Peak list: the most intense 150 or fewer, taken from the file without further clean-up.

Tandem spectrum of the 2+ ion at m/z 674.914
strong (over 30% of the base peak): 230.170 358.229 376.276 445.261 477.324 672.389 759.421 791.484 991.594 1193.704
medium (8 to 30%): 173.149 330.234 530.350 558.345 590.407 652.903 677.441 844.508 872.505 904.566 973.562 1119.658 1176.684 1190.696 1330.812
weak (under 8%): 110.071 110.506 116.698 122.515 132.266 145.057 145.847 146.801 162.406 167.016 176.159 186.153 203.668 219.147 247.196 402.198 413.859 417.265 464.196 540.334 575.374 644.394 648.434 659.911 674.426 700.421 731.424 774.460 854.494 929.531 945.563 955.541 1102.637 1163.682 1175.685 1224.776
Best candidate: [TMT6plex]-QSLNSLTK[TMT6plex] (confidence 99%)
PTMs: a TMT 6/10/11-plex tag on the N-terminus and a TMT 6/10/11-plex tag on K8 | Formula: C53[13C]8H107N13[15N]2O18 | Calculated mass: 1347.8128 Da | Intensity explained: 66% | Backbone bonds with an ion: 7 of 7 | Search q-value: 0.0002 | Precursor neutral mass: 1347.813 Da | Stretches of unproven order: none
Peak labels:
m/z 230.170: intact tag
m/z 330.234: a1
m/z 358.229: b1
m/z 376.276: y1
m/z 402.198: int(SLNS)
m/z 417.265: a2
m/z 445.261: b2
m/z 477.324: y2
m/z 530.350: a3
m/z 540.334: b3-H2O
m/z 558.345: b3
m/z 590.407: y3
m/z 644.394: a4
m/z 672.389: b4
m/z 677.441: y4
m/z 731.424: a5
m/z 759.421: b5
m/z 774.460: y5-NH3
m/z 791.484: y5
m/z 844.508: a6
m/z 854.494: b6-H2O
m/z 872.505: b6
m/z 904.566: y6
m/z 955.541: b7-H2O
m/z 991.594: y7

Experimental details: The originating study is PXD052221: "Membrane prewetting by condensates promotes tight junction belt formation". The material is from Canis lupus familiaris. Experimental condition: strain: MDCK-II. Proteins were cut into peptides with trypsin. Spectra were acquired on Orbitrap Fusion Lumos.